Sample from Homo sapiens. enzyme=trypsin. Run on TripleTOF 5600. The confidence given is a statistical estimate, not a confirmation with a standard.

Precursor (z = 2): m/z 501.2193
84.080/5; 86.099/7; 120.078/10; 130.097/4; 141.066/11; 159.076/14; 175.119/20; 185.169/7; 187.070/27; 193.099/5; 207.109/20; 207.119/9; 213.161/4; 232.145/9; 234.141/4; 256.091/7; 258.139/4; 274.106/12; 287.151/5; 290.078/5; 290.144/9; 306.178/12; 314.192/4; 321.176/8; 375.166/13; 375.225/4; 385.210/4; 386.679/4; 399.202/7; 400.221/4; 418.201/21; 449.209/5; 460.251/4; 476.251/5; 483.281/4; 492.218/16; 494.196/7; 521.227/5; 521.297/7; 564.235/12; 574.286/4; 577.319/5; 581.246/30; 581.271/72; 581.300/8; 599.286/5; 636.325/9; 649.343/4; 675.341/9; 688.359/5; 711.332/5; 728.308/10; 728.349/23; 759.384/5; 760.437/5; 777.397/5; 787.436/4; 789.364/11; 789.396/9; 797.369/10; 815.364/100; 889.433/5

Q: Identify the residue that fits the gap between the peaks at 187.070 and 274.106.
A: Taking the difference yields 87.036, in agreement with serine (S), residue mass 87.032.

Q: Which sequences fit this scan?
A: GESFYQDR
Est. probability: 99%

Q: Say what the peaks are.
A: 175.119: y1, 290.144: y2, 418.201: y3, 581.271: y4, 728.349: y5, 815.364: y6, 187.070: b2, 274.106: b3, 564.235: y4-NH3, 797.369: y6-H2O, 256.091: b3-H2O, 159.076: a2, 492.218: p-H2O(2+)

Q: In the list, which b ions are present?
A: b2 and b3.

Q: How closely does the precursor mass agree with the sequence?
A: The computed m/z is 501.2198; the error is therefore -1.0 ppm.

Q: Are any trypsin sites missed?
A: No missed sites.